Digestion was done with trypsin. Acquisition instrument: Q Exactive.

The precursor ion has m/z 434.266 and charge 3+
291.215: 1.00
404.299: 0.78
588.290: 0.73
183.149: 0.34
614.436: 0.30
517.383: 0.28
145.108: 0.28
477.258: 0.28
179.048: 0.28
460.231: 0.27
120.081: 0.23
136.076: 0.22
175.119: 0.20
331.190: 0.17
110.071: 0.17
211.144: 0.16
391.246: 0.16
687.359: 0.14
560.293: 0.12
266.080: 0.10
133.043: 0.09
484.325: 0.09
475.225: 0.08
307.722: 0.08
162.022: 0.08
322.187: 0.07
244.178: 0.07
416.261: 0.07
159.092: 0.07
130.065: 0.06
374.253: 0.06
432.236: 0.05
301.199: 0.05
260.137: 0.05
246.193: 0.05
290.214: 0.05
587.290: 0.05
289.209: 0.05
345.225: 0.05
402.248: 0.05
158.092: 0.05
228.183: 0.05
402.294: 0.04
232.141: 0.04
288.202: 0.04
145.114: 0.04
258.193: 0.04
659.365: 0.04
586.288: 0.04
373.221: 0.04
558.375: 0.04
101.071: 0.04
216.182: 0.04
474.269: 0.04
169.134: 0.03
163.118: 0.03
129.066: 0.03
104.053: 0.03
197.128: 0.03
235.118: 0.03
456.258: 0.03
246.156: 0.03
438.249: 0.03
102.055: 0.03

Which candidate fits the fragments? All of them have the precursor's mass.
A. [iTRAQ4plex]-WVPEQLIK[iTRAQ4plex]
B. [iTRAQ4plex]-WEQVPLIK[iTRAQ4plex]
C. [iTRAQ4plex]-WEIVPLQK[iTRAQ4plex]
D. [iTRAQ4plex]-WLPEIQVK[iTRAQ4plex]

Answer: B

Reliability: confident, 99%
What each peak is:
291.22	y1
404.30	y2
588.29	b3
183.15	internal PL-CO
614.44	y4
517.38	y3
145.11	whole tag
460.23	b2
331.19	b1
211.14	internal PL
687.36	b4
560.29	a3
307.72	y4(2+)
159.09	imm W
432.24	a2
659.37	a4
101.07	imm Q
169.13	internal VP-CO
197.13	internal VP
102.06	imm E